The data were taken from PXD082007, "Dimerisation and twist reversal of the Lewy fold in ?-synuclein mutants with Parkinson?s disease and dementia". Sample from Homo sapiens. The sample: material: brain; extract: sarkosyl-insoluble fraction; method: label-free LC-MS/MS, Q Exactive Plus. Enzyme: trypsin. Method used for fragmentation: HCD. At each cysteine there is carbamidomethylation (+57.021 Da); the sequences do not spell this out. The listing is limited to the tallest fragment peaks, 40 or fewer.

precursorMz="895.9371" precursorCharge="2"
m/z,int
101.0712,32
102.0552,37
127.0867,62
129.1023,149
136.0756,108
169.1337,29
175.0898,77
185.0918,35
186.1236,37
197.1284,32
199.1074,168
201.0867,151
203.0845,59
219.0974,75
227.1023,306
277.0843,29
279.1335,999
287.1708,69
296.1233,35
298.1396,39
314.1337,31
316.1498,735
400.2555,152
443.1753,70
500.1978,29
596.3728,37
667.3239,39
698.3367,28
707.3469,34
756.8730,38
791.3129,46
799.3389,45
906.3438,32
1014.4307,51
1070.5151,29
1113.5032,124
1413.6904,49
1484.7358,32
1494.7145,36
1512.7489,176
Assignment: TGKIPVTDEEQTNVPY
Est. probability: 0.70
Observed mass: 1789.860 Da
Peak labels: {"y2+": 279.1335, "VTD internal": 316.1498, "b14+": 1512.7489, "b4+": 400.2555, "immonium Y": 136.0756, "b3+": 287.1708, "b13+": 1413.6904, "VTD-H2O internal": 298.1396, "b14++": 756.8730, "GK internal": 186.1236, "immonium E": 102.0552, "b6+": 596.3728, "b13++": 707.3469, "PV internal": 197.1284, "immonium Q": 101.0712, "PV-CO internal": 169.1337, "b13-H2O++": 698.3367}